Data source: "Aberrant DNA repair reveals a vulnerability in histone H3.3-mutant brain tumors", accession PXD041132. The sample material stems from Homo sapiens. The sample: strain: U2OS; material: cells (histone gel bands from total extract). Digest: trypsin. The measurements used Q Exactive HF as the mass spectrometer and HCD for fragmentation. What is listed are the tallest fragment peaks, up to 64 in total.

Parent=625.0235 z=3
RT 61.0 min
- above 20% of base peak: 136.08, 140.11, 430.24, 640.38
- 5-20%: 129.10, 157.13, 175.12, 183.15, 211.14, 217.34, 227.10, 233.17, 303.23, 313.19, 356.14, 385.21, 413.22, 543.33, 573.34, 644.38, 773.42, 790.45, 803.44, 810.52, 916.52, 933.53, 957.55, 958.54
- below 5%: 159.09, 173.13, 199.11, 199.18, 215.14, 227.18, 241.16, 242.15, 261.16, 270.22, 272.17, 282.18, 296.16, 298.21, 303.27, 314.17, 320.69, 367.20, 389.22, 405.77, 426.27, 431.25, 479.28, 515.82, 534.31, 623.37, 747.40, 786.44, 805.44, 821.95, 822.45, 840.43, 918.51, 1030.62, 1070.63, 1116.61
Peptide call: FLQK[Propionyl]AEK[Propionyl]LYPLPSAR (90%)
Modified residues: propionylation on K4 and propionylation on K7
Monoisotopic mass: 1872.0509 Da
Error: -1.2 ppm
Bond coverage: 11 of 14
Organism: Homo sapiens
Precursor neutral mass: 1872.049 Da
Order taken from the database: F1-L2, P12-A14
Fragment matches:
136.08 → imm Y
175.12 → y1
183.15 → PL-CO internal
211.14 → PL internal
233.17 → a2
242.15 → LQ internal
261.16 → b2
270.22 → K[Propionyl]L-CO internal
272.17 → y5²⁺
296.16 → EK[Propionyl]-H2O internal
298.21 → K[Propionyl]L internal
313.19 → QK[Propionyl] internal
314.17 → EK[Propionyl] internal
320.69 → y6²⁺
367.20 → K[Propionyl]AE-H2O internal
385.21 → K[Propionyl]AE internal
389.22 → b3
413.22 → y4-NH3
426.27 → LQK[Propionyl] internal
430.24 → y4
479.28 → b7²⁺
543.33 → y5
573.34 → b4
640.38 → y6
644.38 → b5
773.42 → b6
803.44 → y7
916.52 → y8
957.55 → b7
1070.63 → b8